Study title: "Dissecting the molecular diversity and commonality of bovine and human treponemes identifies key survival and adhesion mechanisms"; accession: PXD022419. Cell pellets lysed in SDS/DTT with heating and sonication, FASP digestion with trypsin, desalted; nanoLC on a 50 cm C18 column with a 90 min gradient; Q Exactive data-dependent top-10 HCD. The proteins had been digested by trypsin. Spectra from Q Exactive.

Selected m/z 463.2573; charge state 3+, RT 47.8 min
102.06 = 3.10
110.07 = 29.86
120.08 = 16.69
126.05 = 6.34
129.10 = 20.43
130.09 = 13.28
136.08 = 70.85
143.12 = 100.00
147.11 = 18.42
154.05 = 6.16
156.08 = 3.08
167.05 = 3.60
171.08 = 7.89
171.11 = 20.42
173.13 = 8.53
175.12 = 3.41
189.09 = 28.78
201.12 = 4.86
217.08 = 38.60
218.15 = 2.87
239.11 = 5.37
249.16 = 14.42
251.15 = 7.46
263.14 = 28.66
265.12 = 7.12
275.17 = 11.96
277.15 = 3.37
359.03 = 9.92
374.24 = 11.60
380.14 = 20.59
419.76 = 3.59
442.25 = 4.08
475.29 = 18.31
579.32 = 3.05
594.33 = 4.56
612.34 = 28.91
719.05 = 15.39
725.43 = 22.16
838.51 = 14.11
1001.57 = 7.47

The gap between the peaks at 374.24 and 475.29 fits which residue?
The two peaks differ by 101.05; this matches threonine (T), residue mass 101.05.

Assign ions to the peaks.
y1+ = 147.11, y2+ = 218.15, y3+ = 275.17, y4+ = 374.24, y5+ = 475.29, y6+ = 612.34, y7+ = 725.43, y8+ = 838.51, y8++ = 419.76, y9+ = 1001.57, b2+ = 171.11, y1-H2O+ = 129.10, y1-NH3+ = 130.09, y2-NH3+ = 201.12, y6-H2O+ = 594.33, a2+ = 143.12, internal-SE-CO = 189.09, internal-SE = 217.08, internal-HT = 239.11, internal-YL-CO = 249.16, internal-LH = 251.15, internal-YL = 277.15, internal-SEY = 380.14, E immonium = 102.06, H immonium = 110.07, Y immonium = 136.08

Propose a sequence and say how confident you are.
1. AVSEYLLHTVGAK - confident, 99%

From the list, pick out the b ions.
b2.